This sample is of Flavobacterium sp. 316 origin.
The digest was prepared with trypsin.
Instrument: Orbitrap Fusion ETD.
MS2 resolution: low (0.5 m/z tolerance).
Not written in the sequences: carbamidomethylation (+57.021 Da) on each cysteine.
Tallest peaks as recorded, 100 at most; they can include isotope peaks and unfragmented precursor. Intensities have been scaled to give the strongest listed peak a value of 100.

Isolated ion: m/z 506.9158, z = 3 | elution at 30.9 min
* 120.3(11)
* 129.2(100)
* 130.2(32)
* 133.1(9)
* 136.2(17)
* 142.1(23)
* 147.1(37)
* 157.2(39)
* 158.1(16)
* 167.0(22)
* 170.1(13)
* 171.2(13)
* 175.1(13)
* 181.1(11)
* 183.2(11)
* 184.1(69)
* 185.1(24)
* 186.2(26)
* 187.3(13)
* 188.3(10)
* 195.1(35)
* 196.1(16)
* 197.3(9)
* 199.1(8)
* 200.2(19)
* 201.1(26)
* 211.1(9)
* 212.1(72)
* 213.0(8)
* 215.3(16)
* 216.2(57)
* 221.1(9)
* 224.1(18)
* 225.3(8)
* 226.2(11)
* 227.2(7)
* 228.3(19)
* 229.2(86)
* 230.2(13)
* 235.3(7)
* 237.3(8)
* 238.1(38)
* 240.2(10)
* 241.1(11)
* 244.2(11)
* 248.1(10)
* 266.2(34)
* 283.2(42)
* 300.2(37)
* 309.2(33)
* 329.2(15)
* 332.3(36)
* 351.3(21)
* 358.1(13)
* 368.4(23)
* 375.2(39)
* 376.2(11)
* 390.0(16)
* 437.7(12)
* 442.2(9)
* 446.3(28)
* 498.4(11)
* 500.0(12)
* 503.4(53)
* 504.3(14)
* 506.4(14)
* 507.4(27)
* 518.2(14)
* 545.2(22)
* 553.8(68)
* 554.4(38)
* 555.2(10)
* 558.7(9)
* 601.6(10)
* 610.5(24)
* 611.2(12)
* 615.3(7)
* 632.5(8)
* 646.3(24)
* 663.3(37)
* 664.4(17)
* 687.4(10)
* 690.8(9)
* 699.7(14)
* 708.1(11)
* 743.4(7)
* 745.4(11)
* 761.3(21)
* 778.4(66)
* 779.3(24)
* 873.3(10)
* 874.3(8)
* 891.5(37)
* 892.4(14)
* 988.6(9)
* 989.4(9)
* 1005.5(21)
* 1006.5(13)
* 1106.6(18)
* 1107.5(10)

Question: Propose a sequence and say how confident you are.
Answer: NNALTNLDCKNNK (confident)

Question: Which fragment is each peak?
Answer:
129.2  y1-H2O
147.1  y1
201.1  a2
211.1  b2-H2O
212.1  b2-NH3
229.2  b2
283.2  b3-NH3
300.2  b3
332.3  y5++
375.2  y3
376.2  y3 isotope
446.3  y7++
503.4  y4 or y8++
553.8  y9++
610.5  y10++
646.3  y5-NH3 or y11++
663.3  y5
664.4  y5 isotope
778.4  y6
779.3  y6 isotope
891.5  y7
892.4  y7 isotope
1005.5  y8
1006.5  y8 isotope
1106.6  y9
1107.5  y9 isotope

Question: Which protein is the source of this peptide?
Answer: Por secretion system C-terminal sorting domain-containing protein (SAMN02927916_0729, A0ABY0L9C1, Flavobacterium anhuiense), residues 767 to 779.

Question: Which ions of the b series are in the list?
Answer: b2 and b3.